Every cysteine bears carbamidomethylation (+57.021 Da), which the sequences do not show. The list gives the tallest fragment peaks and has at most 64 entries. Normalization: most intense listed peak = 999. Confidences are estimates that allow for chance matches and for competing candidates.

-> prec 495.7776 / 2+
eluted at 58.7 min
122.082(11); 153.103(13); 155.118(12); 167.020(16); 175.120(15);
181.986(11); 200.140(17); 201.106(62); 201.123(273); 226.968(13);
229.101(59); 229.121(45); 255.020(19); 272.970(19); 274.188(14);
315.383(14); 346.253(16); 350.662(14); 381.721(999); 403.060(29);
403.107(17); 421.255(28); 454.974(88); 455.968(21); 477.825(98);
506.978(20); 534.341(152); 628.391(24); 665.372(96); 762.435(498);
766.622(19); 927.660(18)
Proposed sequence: N[Deamidated]IPMLFVR (99%)
Modifications: deamidation on N1
Chemical formula: C46H75N11O11S
Calculated monoisotopic mass: 989.5368 Da
Precursor mass error: +3.9 ppm
Intensity explained: 78%
Bonds covered: 5 of 7
Protein match: U6 snRNA-associated Sm-like protein LSm3 (LSM3, P62310)
Taxon: Homo sapiens
Neutral mass: 989.541 Da
Fragment matches: 175.120: y1 | 201.106: internal PM-CO | 201.123: a2 | 229.101: internal PM | 229.121: b2 | 274.188: y2 | 381.721: y6²⁺ | 421.255: y3 | 534.341: y4 | 762.435: y6

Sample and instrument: The sample originates from Homo sapiens. Proteins were proteolysed with trypsin. Fragmentation was done with HCD.